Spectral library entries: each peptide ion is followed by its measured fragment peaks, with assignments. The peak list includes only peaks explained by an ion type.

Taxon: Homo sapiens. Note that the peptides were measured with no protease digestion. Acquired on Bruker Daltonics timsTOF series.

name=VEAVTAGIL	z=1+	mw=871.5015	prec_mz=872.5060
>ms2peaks
229.112 (158) "b2+" / 300.150 (604) "b3+" / 343.190 (531) "int AVTA" / 371.223 (337) "a4+" / 399.219 (203) "b4+" / 474.288 (206) "y5+" / 482.256 (319) "b5-H2O+" / 500.267 (316) "b5+" / 501.262 (154) "b5+ 13C" / 553.290 (498) "b6-H2O+"
571.305 (272) "b6+" / 600.328 (466) "a7+" / 610.314 (879) "b7-H2O+" / 628.327 (1000) "b7+" / 713.416 (202) "a8+" / 723.408 (208) "b8-H2O+" / 741.409 (596) "b8+"
ID confidence: 99%

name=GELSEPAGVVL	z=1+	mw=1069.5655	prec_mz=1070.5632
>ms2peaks
325.181 (167) "int PAGV" / 424.249 (362) "int PAGVV" / 498.213 (84) "b5-H2O+" / 516.223 (158) "b5+" / 555.345 (1000) "y6+" / 723.319 (118) "b8-H2O+" / 741.338 (207) "b8+" / 753.399 (51) "y8-H2O+" / 812.412 (141) "a9+" / 822.396 (313) "b9-H2O+"
840.406 (730) "b9+" / 911.477 (48) "a10+" / 921.462 (112) "b10-H2O+" / 939.472 (439) "b10+" / 1052.559 (59) "precursor-H2O+"
ID confidence: 99%

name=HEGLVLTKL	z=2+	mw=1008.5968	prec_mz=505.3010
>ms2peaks
230.147 (82) "int TK" / 267.106 (98) "b2+" / 270.177 (51) "int GLV" / 361.234 (140) "y3+" / 409.215 (177) "a4+" / 437.208 (253) "b4+" / 508.276 (246) "a5+" / 536.278 (1000) "b5+" / 621.364 (291) "a6+" / 631.352 (69) "b6-H2O+"
649.361 (996) "b6+" / 722.421 (121) "a7+" / 732.396 (504) "b7-H2O+" / 743.500 (227) "y7+" / 750.413 (453) "b7+" / 872.534 (153) "y8+" / 878.488 (304) "b8+" / 1009.594 (846) "precursor+"
ID confidence: 99%